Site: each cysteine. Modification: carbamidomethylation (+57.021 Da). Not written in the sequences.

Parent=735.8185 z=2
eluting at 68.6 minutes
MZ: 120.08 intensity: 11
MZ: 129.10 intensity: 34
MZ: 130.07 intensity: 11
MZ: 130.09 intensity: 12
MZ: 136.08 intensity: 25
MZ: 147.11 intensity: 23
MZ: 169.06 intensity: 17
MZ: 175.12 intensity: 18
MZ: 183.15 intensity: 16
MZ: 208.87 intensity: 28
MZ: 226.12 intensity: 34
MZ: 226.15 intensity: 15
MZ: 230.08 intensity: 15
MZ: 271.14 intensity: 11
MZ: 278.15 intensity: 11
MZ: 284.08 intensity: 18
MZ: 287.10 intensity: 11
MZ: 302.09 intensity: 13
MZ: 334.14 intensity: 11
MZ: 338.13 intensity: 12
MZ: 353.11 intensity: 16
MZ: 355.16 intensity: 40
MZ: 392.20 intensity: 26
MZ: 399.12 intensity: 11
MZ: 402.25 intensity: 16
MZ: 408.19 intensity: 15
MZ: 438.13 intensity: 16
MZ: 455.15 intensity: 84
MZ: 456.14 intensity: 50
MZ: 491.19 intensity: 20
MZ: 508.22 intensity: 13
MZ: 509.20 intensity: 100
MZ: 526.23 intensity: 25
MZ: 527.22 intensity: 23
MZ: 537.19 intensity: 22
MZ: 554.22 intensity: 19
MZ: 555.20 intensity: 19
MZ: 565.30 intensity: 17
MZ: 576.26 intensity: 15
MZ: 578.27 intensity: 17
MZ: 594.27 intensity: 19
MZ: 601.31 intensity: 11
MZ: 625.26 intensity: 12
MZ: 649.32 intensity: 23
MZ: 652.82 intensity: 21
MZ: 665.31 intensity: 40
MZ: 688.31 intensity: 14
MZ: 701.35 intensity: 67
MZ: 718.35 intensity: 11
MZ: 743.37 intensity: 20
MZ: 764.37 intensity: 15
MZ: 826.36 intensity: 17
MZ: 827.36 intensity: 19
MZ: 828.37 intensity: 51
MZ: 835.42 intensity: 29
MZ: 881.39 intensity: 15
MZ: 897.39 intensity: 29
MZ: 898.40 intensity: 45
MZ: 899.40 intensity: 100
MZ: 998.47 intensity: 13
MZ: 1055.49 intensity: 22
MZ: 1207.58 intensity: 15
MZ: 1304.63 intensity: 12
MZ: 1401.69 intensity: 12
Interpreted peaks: {"129.10": "y1-18", "130.09": "y1-17", "136.08": "imm(Y)", "147.11": "y1", "169.06": "b2-18", "271.14": "int. NGV", "284.08": "b3-18", "287.10": "int. GDN", "399.12": "b4-17", "408.19": "y3", "455.15": "b5-18", "456.14": "b5-17", "554.22": "b6-18", "555.20": "b6-17", "576.26": "y4-18", "594.27": "y4", "601.31": "y5-64", "625.26": "b7-18", "665.31": "y5", "764.37": "y6-64", "828.37": "y6", "899.40": "y7", "998.47": "y8", "1055.49": "y9"}
Rank 1: EGDNGVAYAWNM[+15.9949]K, probability 98%
Modified residues: oxidation on M12
Theoretical neutral mass: 1469.6245 Da
Precursor error: -1.4 ppm
Cleavages seen: 8 of 12
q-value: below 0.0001
Precursor neutral mass: 1469.622 Da

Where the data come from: The sample material stems from Arabidopsis thaliana. Conditions of this sample: strain: Columbia-0; genotype: wild type. Enzyme used for proteolysis: trypsin. The mass spectrometer used was Q Exactive HF, with HCD as the fragmentation method.